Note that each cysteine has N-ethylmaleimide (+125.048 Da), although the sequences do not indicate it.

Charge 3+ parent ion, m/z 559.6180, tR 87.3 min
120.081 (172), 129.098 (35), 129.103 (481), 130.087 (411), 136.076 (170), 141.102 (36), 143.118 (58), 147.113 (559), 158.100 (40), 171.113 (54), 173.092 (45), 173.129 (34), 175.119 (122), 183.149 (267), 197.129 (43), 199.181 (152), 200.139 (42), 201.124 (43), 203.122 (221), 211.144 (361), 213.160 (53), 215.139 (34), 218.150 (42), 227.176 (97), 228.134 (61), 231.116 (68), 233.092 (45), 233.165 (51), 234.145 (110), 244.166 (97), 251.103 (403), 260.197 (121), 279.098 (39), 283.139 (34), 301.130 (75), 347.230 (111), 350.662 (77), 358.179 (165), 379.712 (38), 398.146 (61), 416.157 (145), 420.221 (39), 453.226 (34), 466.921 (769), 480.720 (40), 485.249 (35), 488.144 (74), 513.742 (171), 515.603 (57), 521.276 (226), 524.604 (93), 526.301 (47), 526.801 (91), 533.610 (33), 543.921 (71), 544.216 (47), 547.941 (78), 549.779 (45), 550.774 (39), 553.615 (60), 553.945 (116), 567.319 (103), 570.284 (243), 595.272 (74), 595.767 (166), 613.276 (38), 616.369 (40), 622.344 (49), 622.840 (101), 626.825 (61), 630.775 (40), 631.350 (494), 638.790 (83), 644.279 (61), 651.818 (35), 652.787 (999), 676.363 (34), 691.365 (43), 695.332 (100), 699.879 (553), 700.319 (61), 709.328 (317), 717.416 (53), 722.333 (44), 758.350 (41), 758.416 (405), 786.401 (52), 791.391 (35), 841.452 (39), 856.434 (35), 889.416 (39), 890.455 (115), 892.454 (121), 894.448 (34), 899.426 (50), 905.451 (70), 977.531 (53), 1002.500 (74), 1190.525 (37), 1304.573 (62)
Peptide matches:
#1 DYHQRPYTENLLK, almost certain
Modified residues: none
Theoretical neutral mass: 1675.8318 Da
Precursor mass error: +0.2 ppm
Explained intensity: 60%
Backbone bonds with an ion: 11 of 12
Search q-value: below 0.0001
Identified fragments:
652.787 b10 2+
466.921 y11 3+
147.113 y1
699.879 y11 2+
631.350 y10 2+
129.103 y1-H2O
130.087 y1-NH3
251.103 a2
709.328 b11 2+
521.276 y12 3+
136.076 Y immonium
595.767 b9 2+
199.181 internal LL-CO
416.157 b3
260.197 y2
553.945 p-NH3 3+
567.319 y9 2+
622.840 y10-NH3 2+
227.176 internal LL
244.166 y4 2+
350.662 b5 2+
301.130 internal YH
1304.573 b10
398.146 b3-H2O
700.319 b5
228.134 internal NL
644.279 b10-NH3 2+
553.615 p-H2O 3+
977.531 y8
717.416 y6
622.344 y10-H2O 2+
544.216 b4
691.365 y11-NH3 2+
200.139 internal NL-CO
616.369 y5
480.720 b7 2+
279.098 b2
1190.525 b9

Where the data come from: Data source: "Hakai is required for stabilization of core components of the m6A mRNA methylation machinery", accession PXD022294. The sample originates from Drosophila melanogaster. Enzyme: trypsin. Instrument and fragmentation method: Q Exactive Plus, HCD.